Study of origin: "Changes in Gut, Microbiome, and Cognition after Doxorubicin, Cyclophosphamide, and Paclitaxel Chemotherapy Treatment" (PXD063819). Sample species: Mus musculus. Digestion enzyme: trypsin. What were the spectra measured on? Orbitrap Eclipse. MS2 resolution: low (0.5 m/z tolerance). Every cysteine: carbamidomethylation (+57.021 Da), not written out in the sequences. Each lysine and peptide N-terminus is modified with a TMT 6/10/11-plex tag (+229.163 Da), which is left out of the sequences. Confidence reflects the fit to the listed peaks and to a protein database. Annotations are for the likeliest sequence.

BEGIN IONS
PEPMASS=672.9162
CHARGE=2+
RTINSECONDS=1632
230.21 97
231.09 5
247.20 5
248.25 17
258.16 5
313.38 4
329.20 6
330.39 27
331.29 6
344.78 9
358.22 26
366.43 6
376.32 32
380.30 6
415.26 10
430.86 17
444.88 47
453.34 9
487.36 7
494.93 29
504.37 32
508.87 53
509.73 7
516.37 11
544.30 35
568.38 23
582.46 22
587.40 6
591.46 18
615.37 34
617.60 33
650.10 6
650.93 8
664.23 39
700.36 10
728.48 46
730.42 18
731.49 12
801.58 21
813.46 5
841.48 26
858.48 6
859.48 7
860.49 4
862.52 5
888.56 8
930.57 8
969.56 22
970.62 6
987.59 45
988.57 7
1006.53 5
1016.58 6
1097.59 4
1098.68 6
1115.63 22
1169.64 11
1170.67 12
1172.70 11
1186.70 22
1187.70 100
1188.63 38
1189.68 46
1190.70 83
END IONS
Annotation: 376.32: y1; 504.37: y2; 617.60: y3; 730.42: y4; 801.58: y5; 930.57: y6; 987.59: y7; 358.22: b1; 415.26: b2; 544.30: b3; 615.37: b4; 728.48: b5; 841.48: b6; 969.56: b7; 487.36: y2-NH3; 330.39: a1; 516.37: a3; 587.40: a4; 813.46: a6; 664.23: precursor-H2O^2+; 988.57: y7 isotope
Hits:
#1 QGEALLQK (confidence 99%)
PTMs: only the fixed ones
Intensity explained: 37%
Cleavages seen: 7 of 7
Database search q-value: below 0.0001